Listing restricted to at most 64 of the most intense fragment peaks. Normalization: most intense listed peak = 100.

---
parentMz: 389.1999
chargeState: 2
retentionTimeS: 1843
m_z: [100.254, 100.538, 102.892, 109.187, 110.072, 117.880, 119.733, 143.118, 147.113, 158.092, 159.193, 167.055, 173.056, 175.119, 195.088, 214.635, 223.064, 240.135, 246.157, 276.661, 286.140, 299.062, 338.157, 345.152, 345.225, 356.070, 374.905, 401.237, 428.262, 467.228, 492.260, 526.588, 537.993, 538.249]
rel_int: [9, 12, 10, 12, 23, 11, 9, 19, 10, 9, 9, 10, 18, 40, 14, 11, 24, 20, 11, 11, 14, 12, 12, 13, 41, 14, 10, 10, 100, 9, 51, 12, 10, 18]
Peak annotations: y1-NH3 = 158.092, b2 = 173.056, y1 = 175.119, y2 = 246.157, b3 = 286.140, y3 = 345.225, y4-CH4SO = 428.262, y4 = 492.260
Putative peptide: DGIM[Oxidation]VAR 99%
Theoretical neutral mass: 776.3851 Da
Explained intensity: 46%
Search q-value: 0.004
Observed mass: 776.385 Da

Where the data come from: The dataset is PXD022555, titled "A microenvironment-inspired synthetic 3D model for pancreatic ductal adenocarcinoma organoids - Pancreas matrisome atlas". The sample was obtained from Mus musculus. Recorded for this sample: strain: C57BL/6; material: pancreas; health: normal; extract: extracellular matrix proteins. Proteins were digested with trypsin. Instrument of acquisition: Q Exactive HF-X.